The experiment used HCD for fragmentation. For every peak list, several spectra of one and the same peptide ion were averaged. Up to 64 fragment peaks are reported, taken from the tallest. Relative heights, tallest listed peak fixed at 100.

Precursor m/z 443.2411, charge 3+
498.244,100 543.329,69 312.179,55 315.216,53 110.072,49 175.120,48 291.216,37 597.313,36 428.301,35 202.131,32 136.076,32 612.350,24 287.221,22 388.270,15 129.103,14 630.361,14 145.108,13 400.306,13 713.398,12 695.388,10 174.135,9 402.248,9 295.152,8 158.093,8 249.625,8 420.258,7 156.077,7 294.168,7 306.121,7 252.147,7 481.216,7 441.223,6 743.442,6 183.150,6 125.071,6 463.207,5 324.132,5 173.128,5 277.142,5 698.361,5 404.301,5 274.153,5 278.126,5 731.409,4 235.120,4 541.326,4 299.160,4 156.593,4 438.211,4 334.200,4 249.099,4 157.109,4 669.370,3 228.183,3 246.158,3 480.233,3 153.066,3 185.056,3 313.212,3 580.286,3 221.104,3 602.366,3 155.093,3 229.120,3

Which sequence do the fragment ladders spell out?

The precursor sits at m/z 443.2411 with charge 3+, so the neutral mass is 1326.701 Da.

From a start of water plus a proton (19.018), the y ions read from the C-terminal end:
y1 175.120: +156.102 = R
y2 312.179: +137.059 = H
y3 441.223: +129.044 = E
y4 498.244: +57.021 = G
y5 597.313: +99.069 = V
y6 698.361: +101.048 = T
Taking the last y ion from MH+ leaves 629.35 = an unassigned stretch

b ladder from the N-terminus, baseline proton = 1.007:
b1 202.131: +201.124 = G with the terminal +144.10
b2 315.216: +113.085 = L/I
b3 428.301: +113.085 = L/I
b4 543.329: +115.028 = D
b5 630.361: +87.032 = S
b6 731.409: +101.048 = T

(itraq4)-GIIDSTVGEHR, calculated mass 1326.701 Da, is the peptide that was matched. Note that the steps do not separate L from I.

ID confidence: firm
Matched peaks: 175.120 y1; 312.179 y2; 156.593 y2++; 441.223 y3; 498.244 y4; 249.625 y4++; 597.313 y5; 299.160 y5++; 698.361 y6; 202.131 b1; 315.216 b2; 428.301 b3; 543.329 b4; 630.361 b5; 731.409 b6; 157.109 y1-H2O; 158.093 y1-NH3; 294.168 y2-H2O; 295.152 y2-NH3; 480.233 y4-H2O; 481.216 y4-NH3; 580.286 y5-NH3; 612.350 b5-H2O; 713.398 b6-H2O; 174.135 a1; 287.221 a2; 400.306 a3; 602.366 a5; 229.120 internal ID; 306.121 internal GEH-H2O; 324.132 internal GEH; 110.072 imm H; 145.108 tag ion